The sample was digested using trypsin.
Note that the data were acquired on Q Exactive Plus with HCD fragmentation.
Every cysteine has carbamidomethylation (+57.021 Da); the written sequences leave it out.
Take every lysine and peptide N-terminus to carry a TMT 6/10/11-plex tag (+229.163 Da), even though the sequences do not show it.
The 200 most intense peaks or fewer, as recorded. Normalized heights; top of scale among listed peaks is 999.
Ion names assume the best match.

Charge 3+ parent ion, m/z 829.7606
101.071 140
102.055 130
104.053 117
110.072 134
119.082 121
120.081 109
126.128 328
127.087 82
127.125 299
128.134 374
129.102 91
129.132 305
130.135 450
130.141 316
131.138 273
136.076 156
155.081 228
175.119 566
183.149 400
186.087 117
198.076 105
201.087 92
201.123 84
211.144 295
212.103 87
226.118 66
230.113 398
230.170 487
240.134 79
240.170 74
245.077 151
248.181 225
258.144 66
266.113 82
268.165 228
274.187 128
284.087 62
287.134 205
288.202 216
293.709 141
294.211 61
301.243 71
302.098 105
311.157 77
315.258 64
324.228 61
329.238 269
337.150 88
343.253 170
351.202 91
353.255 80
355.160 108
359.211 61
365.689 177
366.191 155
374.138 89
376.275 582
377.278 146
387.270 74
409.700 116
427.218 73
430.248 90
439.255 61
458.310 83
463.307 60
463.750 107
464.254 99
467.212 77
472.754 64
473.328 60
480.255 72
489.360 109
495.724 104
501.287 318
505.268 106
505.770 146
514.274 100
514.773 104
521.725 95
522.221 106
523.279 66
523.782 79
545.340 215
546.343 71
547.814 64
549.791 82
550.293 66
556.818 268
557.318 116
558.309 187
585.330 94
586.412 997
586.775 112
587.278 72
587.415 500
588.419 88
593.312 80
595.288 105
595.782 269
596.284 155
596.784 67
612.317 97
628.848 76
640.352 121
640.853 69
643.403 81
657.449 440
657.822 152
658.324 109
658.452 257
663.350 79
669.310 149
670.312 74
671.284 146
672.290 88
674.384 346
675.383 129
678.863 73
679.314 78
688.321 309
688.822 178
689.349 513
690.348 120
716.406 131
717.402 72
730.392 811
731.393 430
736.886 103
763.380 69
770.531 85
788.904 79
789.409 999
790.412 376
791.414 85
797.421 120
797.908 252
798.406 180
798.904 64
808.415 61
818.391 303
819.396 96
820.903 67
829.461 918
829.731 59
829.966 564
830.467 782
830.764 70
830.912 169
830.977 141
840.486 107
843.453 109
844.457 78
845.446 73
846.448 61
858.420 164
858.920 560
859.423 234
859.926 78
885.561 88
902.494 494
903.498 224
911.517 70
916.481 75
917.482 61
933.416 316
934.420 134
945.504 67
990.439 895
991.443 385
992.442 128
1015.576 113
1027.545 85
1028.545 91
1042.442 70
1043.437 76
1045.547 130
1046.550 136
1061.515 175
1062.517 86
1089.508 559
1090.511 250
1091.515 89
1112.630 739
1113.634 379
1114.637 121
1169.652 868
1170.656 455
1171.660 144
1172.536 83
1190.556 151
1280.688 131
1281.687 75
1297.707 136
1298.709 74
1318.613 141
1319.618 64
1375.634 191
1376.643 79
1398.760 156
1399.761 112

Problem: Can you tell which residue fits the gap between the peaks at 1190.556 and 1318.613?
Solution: Between the peaks lies a gap of 128.057, matching glutamine (Q), for which the residue mass is 128.059.

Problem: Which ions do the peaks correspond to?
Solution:
- 175.119: y1
- 288.202: y2
- 387.270: y3
- 458.310: y4
- 545.340: y5
- 674.384: y6
- 789.409: y7
- 902.494: y8
- 1015.576: y9
- 1112.630: y10
- 556.818: y10 2+
- 1169.652: y11
- 585.330: y11 2+
- 1297.707: y12
- 1398.760: y13
- 329.238: b1
- 501.287: b3
- 558.309: b4
- 689.349: b5
- 818.391: b6
- 933.416: b7
- 990.439: b8
- 1089.508: b9
- 1190.556: b10
- 1318.613: b11
- 1375.634: b12
- 547.814: y10-H2O 2+
- 1280.688: y12-NH3
- 640.352: y12-H2O 2+
- 1172.536: b10-H2O
- 301.243: a1
- 1061.515: a9
- 127.087: int. GP-CO
- 155.081: int. GP
- 183.149: int. PL-CO
- 186.087: int. QG
- 201.123: int. VT
- 211.144: int. PL
- 212.103: int. TQ-H2O
- 230.113: int. TQ
- 240.134: int. GVT-H2O
- 245.077: int. ED
- 258.144: int. GVT
- 268.165: int. GPL
- 284.087: int. EDG-H2O
- 287.134: int. TQG
- 302.098: int. EDG
- 324.228: int. PLI
- 439.255: int. PLID
- 101.071: immonium Q
- 102.055: immonium E
- 104.053: immonium M
- 230.170: intact tag
- 126.128: reporter ion
- 127.125: reporter ion
- 128.134: reporter ion
- 129.132: reporter ion
- 130.135: reporter ion
- 130.141: reporter ion
- 131.138: reporter ion
- 546.343: y5 isotope
- 557.318: y10 2+ isotope
- 640.853: y12-H2O 2+ isotope
- 675.383: y6 isotope
- 690.348: b5 isotope
- 790.412: y7 isotope
- 791.414: y7 2nd isotope
- 819.396: b6 isotope
- 903.498: y8 isotope
- 934.420: b7 isotope
- 991.443: b8 isotope
- 992.442: b8 2nd isotope
- 1062.517: a9 isotope
- 1090.511: b9 isotope
- 1091.515: b9 2nd isotope
- 1113.634: y10 isotope
- 1114.637: y10 2nd isotope
- 1170.656: y11 isotope
- 1171.660: y11 2nd isotope
- 1281.687: y12-NH3 isotope
- 1298.709: y12 isotope
- 1319.618: b11 isotope
- 1376.643: b12 isotope
- 1399.761: y13 isotope

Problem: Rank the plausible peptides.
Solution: VGN[Deamidated]GMEDGVTQGPLIDESAVIR
P(correct): 98%